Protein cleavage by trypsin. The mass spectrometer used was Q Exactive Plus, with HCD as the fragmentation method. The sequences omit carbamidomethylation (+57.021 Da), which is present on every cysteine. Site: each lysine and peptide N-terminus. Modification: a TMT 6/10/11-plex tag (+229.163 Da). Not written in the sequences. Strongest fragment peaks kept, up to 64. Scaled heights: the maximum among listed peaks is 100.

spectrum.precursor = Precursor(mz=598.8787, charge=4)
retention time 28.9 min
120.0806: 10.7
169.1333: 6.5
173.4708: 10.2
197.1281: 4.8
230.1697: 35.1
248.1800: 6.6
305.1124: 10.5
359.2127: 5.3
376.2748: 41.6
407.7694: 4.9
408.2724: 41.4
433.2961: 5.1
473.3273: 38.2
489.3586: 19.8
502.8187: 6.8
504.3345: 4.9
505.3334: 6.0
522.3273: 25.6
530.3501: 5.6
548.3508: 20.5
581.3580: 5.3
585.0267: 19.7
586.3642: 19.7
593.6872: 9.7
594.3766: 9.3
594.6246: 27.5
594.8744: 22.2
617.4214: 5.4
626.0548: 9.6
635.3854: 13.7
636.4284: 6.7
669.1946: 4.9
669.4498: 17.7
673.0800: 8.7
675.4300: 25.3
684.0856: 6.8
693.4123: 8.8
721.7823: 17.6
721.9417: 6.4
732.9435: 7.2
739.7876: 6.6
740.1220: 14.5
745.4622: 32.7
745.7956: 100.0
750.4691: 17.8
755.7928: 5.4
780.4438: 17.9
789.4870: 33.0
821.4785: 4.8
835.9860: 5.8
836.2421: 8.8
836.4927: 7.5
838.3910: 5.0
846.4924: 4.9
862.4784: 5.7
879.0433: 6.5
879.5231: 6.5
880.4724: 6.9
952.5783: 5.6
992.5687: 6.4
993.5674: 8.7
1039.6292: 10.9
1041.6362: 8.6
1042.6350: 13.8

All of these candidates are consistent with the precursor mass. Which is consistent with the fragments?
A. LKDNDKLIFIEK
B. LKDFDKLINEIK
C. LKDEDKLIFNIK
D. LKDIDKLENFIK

Best fit: D

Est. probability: 0.99
Explained peaks: Imm-F at 120.0806 | tag ion at 230.1697 | y1 at 376.2748 | b3++ at 408.2724 | y2 at 489.3586 | b7+++ at 505.3334 | b5++ at 522.3273 | b8+++ at 548.3508 | b9+++ at 586.3642 | precursor-H2O++++ at 594.3766 | precursor-NH3++++ at 594.6246 | precursor-NH3++++ 13C at 594.8744 | b10+++ at 635.3854 | y3 at 636.4284 | b11+++ at 673.0800 | y7++ at 675.4300 | y11+++ at 684.0856 | y8++ at 732.9435 | y4 at 750.4691 | y9++ at 789.4870 | y5-NH3 at 862.4784 | b9++ at 879.0433 | b10++ at 952.5783